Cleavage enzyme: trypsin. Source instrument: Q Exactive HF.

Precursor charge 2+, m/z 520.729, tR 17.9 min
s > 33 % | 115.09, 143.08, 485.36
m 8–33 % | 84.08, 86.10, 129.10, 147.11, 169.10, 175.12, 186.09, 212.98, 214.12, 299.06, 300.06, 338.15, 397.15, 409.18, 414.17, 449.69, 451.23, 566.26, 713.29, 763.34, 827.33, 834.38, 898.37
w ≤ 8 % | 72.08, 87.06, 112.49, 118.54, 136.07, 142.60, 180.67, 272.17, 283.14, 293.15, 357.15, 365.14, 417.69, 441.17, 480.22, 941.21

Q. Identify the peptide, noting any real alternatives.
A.
* AAANM[Oxidation]DLM[Dioxidation]R, 0.90

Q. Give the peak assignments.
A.
y1: 175.12
y2: 338.15
y3: 451.23
y4: 566.26
y5: 713.29
y5++: 357.15
y6: 827.33
y6++: 414.17
y7: 898.37
y7++: 449.69
b2: 143.08
b3: 214.12
y6-CH4SO: 763.34
y7-CH4SO: 834.38
y7-NH3++: 441.17
a2: 115.09
int(AN): 186.09
L/I immonium: 86.10
N immonium: 87.06

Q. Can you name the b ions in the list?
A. b2 and b3.